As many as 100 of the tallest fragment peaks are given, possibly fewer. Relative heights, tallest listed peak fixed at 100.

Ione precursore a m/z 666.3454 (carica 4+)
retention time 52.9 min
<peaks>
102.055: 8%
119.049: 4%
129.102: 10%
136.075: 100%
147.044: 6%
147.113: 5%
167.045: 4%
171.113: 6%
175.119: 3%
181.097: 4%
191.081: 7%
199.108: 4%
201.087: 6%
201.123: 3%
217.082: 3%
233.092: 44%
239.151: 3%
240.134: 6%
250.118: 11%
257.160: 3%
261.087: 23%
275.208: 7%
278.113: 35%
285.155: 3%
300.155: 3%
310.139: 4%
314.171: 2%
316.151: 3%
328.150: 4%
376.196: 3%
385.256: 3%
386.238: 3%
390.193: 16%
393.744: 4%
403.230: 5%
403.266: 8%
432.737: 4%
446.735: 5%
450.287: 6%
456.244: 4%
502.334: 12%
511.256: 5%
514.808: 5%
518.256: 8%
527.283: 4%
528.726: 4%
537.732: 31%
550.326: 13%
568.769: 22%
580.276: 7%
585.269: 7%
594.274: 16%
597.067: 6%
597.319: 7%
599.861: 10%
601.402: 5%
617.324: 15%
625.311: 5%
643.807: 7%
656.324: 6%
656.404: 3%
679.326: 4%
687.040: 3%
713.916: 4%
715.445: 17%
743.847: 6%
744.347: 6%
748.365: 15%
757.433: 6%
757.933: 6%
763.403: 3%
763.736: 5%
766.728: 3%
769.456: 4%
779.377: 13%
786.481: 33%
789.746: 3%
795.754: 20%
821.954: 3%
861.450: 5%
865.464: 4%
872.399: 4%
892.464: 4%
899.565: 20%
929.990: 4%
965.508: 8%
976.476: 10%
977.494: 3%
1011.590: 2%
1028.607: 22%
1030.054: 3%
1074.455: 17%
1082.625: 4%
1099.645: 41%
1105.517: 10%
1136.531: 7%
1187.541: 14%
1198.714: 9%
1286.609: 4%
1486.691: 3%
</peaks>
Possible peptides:
* YNPTEKAESESDLVAEIANVVQKK [99%]
PTMs: none; Molecular formula: C115H188N30O42; Monoisotopic mass: 2661.3497 Da; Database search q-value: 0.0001; From protein: Peptidyl-glycine alpha-amidating monooxygenase (PAM, P19021); Position in protein: 410-433; Measured neutral mass: 2661.352 Da; Residues whose order the peaks leave open: Y1-N2, T4-K6
Identified fragments: 102.055: imm E; 129.102: y(1)-H2O; 136.075: imm Y; 147.113: y(1); 171.113: internal-VA; 181.097: internal-PT-H2O; 199.108: internal-PT; 201.087: internal-AE; 217.082: internal-ES; 239.151: y(6)+++; 250.118: a(2); 257.160: internal-QK; 261.087: b(2)-NH3; 275.208: y(2); 278.113: b(2); 285.155: internal-ANV; 300.155: internal-VAE; 310.139: internal-PTE-H2O; 314.171: internal-AEI; 316.151: internal-SDL; 328.150: internal-PTE; 385.256: y(3)-H2O; 386.238: y(3)-NH3; 393.744: y(7)++; 403.266: y(3); 450.287: y(8)++; 456.244: internal-PTEK; 502.334: y(4); 514.808: y(9)++; 527.283: internal-PTEKA; 550.326: y(10)++; 597.067: y(22)++++; 597.319: y(22)++++ 13C; 599.861: y(11)++; 601.402: y(5); 656.324: internal-PTEKAE; 656.404: y(12)++; 713.916: y(13)++; 715.445: y(6); 757.433: y(14)++; 757.933: y(14)++ 13C; 763.403: y(21)+++; 763.736: y(21)+++ 13C; 769.456: y(7)-NH3; 786.481: y(7); 795.754: y(22)+++; 821.954: y(15)++; 865.464: y(16)++; 899.565: y(8); 929.990: y(17)++; 965.508: y(18)++; 1011.590: y(9)-NH3; 1028.607: y(9); 1082.625: y(10)-NH3; 1099.645: y(10); 1198.714: y(11)

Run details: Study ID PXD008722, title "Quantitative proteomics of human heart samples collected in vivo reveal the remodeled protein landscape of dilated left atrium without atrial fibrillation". Derived from Homo sapiens. Recorded for this sample: material: right atrium biopsy; clinical group: mitral valve regurgitation; fraction: 8. Digestion enzyme: trypsin. Run on Q Exactive, fragmented with HCD.